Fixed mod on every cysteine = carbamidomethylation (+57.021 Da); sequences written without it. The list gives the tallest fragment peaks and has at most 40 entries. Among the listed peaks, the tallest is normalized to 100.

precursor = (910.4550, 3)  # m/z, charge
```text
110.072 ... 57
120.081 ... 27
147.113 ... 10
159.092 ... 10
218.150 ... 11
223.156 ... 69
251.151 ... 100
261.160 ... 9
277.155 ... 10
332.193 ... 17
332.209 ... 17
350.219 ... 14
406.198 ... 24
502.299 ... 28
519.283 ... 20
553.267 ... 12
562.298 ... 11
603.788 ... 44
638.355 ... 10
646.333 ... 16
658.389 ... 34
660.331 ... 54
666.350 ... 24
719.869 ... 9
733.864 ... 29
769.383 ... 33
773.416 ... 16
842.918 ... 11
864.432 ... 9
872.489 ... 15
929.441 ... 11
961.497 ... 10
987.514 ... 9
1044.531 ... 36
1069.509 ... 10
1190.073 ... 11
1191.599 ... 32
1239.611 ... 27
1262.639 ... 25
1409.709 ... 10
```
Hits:
  HLVGGERDPMNLFAFGDVDGVGINAK at M+1 (0.90)
Share of listed intensity explained: 81%
Observed mass: 2728.343 Da (M+1 peak)
Stretches of unproven order: H1-L2, G4-D8, P9-N11, G20-V21, G22-I23
Fragment ions:
mz,ion
110.07,immonium H
120.08,immonium F
147.11,y1
218.15,y2
223.16,a2
251.15,b2
261.16,LF internal
332.19,y3
332.21,b3-H2O
350.22,b3
502.30,y5
603.79,b11^2
658.39,y7
660.33,b12^2
733.86,b13^2
769.38,b14^2
773.42,y8
842.92,b15^2
864.43,b8
872.49,y9
987.51,y10
1044.53,y11
1190.07,y23^2
1191.60,y12
1239.61,y24^2
1262.64,y13
1409.71,y14

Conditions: Organism of origin: Homo sapiens. Sample details: material: kidney tissue; method: LC-MS/MS, Q Exactive HF. enzyme=trypsin. The fragments were produced by HCD.